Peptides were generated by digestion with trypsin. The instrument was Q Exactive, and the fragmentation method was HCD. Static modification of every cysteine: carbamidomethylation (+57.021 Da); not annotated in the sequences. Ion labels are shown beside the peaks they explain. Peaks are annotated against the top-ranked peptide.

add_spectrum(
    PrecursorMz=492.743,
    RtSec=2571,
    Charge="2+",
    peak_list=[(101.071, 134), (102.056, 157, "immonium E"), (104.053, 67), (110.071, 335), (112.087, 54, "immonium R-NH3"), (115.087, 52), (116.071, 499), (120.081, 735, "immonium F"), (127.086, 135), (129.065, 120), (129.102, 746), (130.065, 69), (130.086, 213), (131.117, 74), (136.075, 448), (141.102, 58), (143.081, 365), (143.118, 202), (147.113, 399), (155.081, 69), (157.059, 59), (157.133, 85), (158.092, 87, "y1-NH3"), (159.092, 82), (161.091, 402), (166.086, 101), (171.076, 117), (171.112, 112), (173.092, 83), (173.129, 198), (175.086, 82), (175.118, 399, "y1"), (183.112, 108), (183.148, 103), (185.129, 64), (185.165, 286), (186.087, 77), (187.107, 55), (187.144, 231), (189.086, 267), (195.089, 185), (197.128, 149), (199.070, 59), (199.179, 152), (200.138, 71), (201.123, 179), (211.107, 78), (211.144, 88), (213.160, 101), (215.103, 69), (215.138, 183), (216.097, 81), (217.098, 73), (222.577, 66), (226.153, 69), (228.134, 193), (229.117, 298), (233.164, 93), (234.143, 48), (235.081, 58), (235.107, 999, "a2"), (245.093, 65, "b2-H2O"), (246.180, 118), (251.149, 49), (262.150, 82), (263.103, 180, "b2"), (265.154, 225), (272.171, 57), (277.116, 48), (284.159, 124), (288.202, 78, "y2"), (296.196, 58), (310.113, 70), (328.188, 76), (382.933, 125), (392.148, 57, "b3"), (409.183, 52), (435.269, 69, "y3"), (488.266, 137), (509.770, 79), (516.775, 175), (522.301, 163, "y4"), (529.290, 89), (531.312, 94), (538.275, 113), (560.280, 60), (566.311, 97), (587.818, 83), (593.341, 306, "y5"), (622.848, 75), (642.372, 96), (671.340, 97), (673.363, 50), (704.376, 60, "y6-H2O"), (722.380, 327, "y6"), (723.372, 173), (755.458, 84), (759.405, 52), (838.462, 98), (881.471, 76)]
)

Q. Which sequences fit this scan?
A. DFEASFIR
Reliability: 0.99

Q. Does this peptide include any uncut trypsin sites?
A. No missed sites.

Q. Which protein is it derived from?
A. RNA 3'-terminal phosphate cyclase-like protein (RCL1, Q9Y2P8), residues 46 to 53.